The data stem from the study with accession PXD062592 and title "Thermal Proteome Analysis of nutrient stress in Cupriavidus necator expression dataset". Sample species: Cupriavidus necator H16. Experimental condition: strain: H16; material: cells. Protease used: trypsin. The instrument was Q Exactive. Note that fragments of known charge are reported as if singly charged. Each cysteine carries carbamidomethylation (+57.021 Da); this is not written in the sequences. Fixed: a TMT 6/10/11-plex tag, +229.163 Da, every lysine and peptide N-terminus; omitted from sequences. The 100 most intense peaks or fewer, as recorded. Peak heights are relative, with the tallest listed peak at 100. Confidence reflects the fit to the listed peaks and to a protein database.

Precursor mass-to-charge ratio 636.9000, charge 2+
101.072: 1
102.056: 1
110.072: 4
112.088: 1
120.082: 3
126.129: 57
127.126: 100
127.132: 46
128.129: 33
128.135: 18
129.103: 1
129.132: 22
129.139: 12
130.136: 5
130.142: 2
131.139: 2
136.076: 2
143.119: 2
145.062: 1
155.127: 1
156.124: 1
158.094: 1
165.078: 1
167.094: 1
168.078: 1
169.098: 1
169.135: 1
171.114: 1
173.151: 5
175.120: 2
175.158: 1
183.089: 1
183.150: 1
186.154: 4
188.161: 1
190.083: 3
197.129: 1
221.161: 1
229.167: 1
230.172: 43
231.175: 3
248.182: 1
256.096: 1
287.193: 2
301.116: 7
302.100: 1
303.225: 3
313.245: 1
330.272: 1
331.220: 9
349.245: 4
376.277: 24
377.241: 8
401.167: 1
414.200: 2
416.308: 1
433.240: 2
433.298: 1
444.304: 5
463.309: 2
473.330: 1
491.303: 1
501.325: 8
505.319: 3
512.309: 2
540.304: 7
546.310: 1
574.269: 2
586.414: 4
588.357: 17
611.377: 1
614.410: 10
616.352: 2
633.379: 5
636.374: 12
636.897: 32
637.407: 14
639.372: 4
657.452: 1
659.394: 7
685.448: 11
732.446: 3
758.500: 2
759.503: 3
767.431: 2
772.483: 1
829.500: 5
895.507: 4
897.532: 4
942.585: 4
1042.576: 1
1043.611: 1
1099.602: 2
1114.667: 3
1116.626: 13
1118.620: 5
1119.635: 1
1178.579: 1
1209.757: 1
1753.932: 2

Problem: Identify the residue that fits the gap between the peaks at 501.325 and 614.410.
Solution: Observed difference: 113.085. Matching residue: leucine or isoleucine (L/I). Residue mass: 113.084.

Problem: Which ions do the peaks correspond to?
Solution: 376.277: y1, 491.303: y2, 588.357: y3, 659.394: y4, 772.483: y5, 829.500: y6, 942.585: y7, 331.220: b1, 444.304: b2, 501.325: b3, 614.410: b4, 685.448: b5, 897.532: b7, 303.225: a1, 416.308: a2, 473.330: a3, 586.414: a4, 657.452: a5, 230.172: cleaved tag, 126.129: tag reporter, 127.126: tag reporter, 127.132: tag reporter, 128.129: tag reporter, 128.135: tag reporter, 129.132: tag reporter, 129.139: tag reporter, 130.136: tag reporter, 130.142: tag reporter, 131.139: tag reporter, 231.175: cleaved tag isotope

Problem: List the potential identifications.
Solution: TLGLAPDK
How sure: 99%

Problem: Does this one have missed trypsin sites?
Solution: There are none.